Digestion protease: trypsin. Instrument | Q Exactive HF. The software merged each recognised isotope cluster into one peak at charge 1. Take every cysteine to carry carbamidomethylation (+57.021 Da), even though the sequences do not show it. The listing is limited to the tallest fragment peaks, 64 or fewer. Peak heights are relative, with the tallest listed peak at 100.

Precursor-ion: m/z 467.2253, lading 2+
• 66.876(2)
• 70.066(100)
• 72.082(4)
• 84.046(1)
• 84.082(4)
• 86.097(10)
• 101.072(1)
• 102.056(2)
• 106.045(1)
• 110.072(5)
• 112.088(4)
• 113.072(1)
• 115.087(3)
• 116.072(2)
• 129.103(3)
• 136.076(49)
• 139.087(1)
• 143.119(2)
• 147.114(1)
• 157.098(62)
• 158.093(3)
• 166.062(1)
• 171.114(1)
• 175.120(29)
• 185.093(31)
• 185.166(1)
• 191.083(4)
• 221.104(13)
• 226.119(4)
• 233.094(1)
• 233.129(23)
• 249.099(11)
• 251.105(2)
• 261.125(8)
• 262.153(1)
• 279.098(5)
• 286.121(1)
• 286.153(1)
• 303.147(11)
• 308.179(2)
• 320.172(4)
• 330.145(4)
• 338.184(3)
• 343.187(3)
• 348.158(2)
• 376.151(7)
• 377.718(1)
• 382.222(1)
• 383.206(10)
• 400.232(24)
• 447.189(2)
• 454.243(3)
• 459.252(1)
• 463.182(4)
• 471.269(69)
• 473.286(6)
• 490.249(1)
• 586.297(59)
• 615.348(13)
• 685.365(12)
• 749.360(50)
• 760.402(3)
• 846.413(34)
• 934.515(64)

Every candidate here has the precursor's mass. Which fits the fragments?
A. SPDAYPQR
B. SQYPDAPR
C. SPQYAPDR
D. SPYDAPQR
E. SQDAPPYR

Candidate D, SPYDAPQR. For the b and y ions, the match counts are 5 for A, 2 for B, 4 for C, 9 for D and 3 for E.

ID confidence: 99%
Interpreted peaks: 175.12 y1; 400.23 y3; 471.27 y4; 586.30 y5; 749.36 y6; 846.41 y7; 185.09 b2; 348.16 b3; 463.18 b4; 158.09 y1-NH3; 286.15 y2-NH3; 382.22 y3-H2O; 383.21 y3-NH3; 454.24 y4-NH3; 330.15 b3-H2O; 157.10 a2; 226.12 internal PQ; 233.13 internal PY-CO; 251.11 internal YD-CO; 261.13 internal PY; 279.10 internal YD; 376.15 internal PYD; 447.19 internal PYDA; 70.07 Imm-P; 84.05 Imm-Q-NH3; 101.07 Imm-Q; 112.09 Imm-R-NH3; 136.08 Imm-Y